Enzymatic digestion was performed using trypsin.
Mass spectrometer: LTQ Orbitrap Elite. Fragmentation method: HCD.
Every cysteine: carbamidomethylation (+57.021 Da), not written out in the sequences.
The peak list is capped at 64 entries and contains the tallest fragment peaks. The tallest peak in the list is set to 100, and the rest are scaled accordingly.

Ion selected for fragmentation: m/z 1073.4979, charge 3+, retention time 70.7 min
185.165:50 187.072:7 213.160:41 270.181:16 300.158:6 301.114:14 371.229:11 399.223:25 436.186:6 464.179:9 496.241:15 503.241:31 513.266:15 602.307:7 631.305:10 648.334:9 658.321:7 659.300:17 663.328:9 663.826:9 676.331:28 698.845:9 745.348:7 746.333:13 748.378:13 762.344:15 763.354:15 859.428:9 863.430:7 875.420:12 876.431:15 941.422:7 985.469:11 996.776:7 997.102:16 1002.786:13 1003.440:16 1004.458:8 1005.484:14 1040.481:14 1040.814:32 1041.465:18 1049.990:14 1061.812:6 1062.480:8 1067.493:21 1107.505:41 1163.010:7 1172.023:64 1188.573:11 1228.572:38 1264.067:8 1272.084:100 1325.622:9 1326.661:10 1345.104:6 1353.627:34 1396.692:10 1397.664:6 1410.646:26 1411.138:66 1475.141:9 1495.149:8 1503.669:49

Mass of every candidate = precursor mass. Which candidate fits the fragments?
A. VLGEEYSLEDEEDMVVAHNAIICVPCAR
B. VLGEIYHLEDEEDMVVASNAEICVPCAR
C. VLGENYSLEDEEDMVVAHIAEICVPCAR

Best fit: C

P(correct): 99%
Ions assigned:
ion	m/z
y4	503.241
y5	602.307
y6	762.344
y7	875.420
y8	1004.458
y10	1188.573
y11^2	663.328
y12	1396.692
y12^2	698.845
y13^2	748.378
y15^2	863.430
y17^2	985.469
y18^2	1049.990
y19^2	1107.505
y20^2	1172.023
y21^2	1228.572
y22^2	1272.084
y23^2	1353.627
y24^2	1410.646
y25^2	1475.141
y26^2	1503.669
y26^3	1002.786
y27^3	1040.481
b2	213.160
b3	270.181
b4	399.223
b5	513.266
b6	676.331
b7	763.354
b8	876.431
b9	1005.484
y18-17^2	1041.465
y20-18^2	1163.010
y23-17^2	1345.104
y26-17^2	1495.149
b5-17	496.241
b6-18	658.321
b6-17	659.300
b7-18	745.348
b7-17	746.333
b8-17	859.428
a2	185.165
a4	371.229
a6	648.334
prec-18^3	1067.493
internal GE	187.072
internal LGE	300.158
internal GEN	301.114
internal GENY	464.179
y11^2 iso1	663.826
y27^3 iso1	1040.814
y24^2 iso1	1411.138